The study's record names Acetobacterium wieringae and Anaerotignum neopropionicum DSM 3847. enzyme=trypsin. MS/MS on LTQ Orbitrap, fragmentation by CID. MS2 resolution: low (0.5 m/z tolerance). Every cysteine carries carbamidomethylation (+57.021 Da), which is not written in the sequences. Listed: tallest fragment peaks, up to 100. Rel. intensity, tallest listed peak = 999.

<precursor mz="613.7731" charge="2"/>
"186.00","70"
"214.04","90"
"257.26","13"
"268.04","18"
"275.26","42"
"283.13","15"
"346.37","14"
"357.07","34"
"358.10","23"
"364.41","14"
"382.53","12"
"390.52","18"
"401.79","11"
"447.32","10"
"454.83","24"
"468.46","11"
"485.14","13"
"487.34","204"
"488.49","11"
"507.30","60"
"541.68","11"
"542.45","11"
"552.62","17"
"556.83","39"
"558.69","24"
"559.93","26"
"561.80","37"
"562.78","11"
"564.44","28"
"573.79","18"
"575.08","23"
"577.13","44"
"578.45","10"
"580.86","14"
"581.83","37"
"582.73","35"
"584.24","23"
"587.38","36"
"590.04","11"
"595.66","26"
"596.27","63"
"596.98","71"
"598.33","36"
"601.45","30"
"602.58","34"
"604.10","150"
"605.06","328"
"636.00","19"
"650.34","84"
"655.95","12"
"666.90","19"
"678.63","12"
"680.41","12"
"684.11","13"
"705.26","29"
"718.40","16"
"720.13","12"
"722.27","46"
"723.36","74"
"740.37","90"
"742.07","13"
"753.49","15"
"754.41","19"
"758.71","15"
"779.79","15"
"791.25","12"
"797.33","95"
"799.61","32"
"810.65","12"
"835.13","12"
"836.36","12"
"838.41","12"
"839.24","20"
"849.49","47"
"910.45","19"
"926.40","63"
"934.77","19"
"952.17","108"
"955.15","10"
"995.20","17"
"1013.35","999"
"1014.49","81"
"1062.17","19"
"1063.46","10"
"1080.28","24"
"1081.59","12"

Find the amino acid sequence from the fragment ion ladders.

The precursor, m/z 613.7731 with charge state 2+, has neutral mass 1225.532 Da.

y ions in order from the C-terminus, measured from water plus a proton (19.018):
y2 275.26: +256.24 = possibly K/Q + K/Q
y4 487.34: +212.08 = maybe D + P, or L/I + V; order not shown
y5 650.34: +163.00 = Y
y6 797.33: +146.99 = possibly F, or M(+15.99)
y7 926.40: +129.07 = E
y8 1013.35: +86.95 = S
What remains between the final y ion and the whole peptide (MH+)? 213.19 = maybe G + R, or N + V; order not shown

Beginning at a proton (1.007), read the b ions from the N-terminus:
b2 214.04: +213.03 = maybe G + R, or N + V; order not shown
b? 577.13: +363.09 = an open gap
b? 740.37: +163.24 = Y
b? 952.17: +211.80 = maybe D + P, or L/I + V; order not shown
b? 1080.28: +128.11 = K/Q
From the last b ion to the whole peptide (MH+, less water): 128.25 = K/Q

Combined: <213.03>SE<146.99>Y<211.80>(K/Q)(K/Q). These steps give only the mass of each gap.

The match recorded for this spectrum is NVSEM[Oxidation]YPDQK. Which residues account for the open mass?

NV weighs 213.111, for the gap of 213.03.
M[Oxidation] weighs 147.035, for the gap of 146.99.
PD weighs 212.080, for the gap of 211.80.
Calculated mass 1225.529 Da; observed 1225.532 Da.

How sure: high, 99%
Fragment ions: y2 (275.26) | y4 (487.34) | y5 (650.34) | y6 (797.33) | y7 (926.40) | y8 (1013.35) | y8²⁺ (507.30) | y9²⁺ (556.83) | b2 (214.04) | b5 (577.13) | b6 (740.37) | b8 (952.17) | b9 (1080.28) | b6-H2O (722.27) | b6-NH3 (723.36) | a2 (186.00) | precursor-H2O²⁺ (605.06) | y4 iso1 (488.49) | y8 iso1 (1014.49)